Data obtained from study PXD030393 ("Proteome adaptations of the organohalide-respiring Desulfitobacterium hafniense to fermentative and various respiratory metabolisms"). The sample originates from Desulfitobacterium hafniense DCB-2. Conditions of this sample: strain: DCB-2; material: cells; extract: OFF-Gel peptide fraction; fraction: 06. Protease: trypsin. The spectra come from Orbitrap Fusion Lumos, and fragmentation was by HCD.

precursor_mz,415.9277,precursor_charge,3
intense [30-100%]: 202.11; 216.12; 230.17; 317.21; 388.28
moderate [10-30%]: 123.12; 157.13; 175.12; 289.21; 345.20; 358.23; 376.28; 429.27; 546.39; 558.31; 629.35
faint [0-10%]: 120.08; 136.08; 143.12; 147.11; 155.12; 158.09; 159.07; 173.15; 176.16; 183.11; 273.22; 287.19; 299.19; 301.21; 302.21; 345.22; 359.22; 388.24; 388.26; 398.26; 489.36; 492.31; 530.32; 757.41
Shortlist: {"[+229.1629]-QAEAAGLK[+229.1629]": "99%"}
Molecular formula: C49[13C]8H98N12[15N]2O16
Calculated monoisotopic mass: 1244.7494 Da
Mass error: +9.5 ppm
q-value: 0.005
Source protein: Ketol-acid reductoisomerase (NADP(+)) (ilvC, B8FU98)
Residues: 56-63
Species: Desulfitobacterium hafniense
Precursor neutral mass: 1244.761 Da
Stretches of unproven order: none
Matched peaks: tag ion 230.17 | b1 358.23 | y1 376.28 | b2 429.27 | y2 489.36 | a3 530.32 | y3 546.39 | b3 558.31 | b4 629.35 | b6 757.41